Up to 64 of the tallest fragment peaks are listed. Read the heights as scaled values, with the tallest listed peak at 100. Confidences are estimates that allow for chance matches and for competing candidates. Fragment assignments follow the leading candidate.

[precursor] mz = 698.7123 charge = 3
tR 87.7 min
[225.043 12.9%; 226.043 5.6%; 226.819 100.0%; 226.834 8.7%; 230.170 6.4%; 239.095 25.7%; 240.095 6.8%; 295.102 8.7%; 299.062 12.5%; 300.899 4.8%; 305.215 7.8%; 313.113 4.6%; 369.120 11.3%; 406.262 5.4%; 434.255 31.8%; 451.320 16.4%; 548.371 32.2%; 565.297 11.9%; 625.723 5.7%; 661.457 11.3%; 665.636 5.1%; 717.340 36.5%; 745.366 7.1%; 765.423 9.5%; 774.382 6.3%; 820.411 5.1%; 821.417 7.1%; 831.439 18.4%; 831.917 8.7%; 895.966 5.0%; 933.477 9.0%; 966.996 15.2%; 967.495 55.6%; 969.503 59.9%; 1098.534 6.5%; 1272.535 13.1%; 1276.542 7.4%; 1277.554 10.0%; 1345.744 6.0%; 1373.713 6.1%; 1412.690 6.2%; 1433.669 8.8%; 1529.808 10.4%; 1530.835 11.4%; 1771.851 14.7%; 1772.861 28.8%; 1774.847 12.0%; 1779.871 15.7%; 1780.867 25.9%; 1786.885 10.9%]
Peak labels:
305.215  tag ion
406.262  a1
434.255  b1
451.320  y1
548.371  y2
565.297  b2
661.457  y3
765.423  y11²⁺
820.411  b5
1098.534  b7
1345.744  y9
1433.669  b10
1529.808  y11
Likeliest peptide: [TMTpro]-EMPSAMFVVDLPK[TMTpro] and a sodium ion in place of a proton (+21.982 Da), position not fixed by the fragments
Probability correct: 90%
Species: Bdellovibrio bacteriovorus

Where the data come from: The proteins underwent trypsin digestion. The data come from Orbitrap Fusion Lumos.